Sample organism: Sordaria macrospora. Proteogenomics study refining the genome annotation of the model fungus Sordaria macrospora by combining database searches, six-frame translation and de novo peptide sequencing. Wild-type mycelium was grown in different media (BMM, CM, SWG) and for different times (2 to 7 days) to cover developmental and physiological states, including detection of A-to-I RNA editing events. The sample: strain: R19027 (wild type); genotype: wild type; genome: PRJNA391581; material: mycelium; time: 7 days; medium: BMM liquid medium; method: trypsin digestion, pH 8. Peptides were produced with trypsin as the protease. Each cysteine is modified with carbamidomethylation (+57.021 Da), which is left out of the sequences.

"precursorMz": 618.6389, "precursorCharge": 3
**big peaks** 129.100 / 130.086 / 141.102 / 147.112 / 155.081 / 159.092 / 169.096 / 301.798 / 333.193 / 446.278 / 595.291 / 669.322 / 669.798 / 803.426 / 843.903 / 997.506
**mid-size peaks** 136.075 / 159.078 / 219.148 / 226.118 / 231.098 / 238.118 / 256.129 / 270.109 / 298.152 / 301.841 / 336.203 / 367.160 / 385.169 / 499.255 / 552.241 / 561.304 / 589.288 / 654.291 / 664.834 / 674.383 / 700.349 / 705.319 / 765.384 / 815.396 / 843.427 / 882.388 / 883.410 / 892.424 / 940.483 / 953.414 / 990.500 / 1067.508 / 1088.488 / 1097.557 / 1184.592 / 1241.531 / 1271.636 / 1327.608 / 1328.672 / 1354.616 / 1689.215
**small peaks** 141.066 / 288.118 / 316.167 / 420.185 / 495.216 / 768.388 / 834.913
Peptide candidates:
#1 APGTEAGSSVGHEIDIWK	0.99
Modified residues: none; Molecular formula: C81H124N22O28; Theoretical neutral mass: 1852.8955 Da; Backbone bonds with an ion: 10 of 17; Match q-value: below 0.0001; Protein match: Ubiquitin-protein ligase E3A N-terminal zinc-binding domain-containing protein (SMACR_03295, A0A8S9A3Y0); Taxon: Sordaria macrospora; Order taken from the database: A1-P2, T4-V10
Identified fragments: 159.092 -> immonium W | 333.193 -> y2 | 141.102 -> a2 | 997.506 -> y8 | 147.112 -> y1 | 803.426 -> y6 | 130.086 -> y1-NH3 | 446.278 -> y3 | 169.096 -> b2 | 155.081 -> PG internal | 883.410 -> y17-NH3^2 | 940.483 -> y7 | 561.304 -> y4 | 270.109 -> GTE-H2O internal | 256.129 -> PGT internal | 238.118 -> PGT-H2O internal | 226.118 -> b3 | 499.255 -> y8^2 | 385.169 -> PGTE internal | 674.383 -> y5 | 231.098 -> TE internal | 495.216 -> HEID internal | 288.118 -> GTE internal | 316.167 -> y2-NH3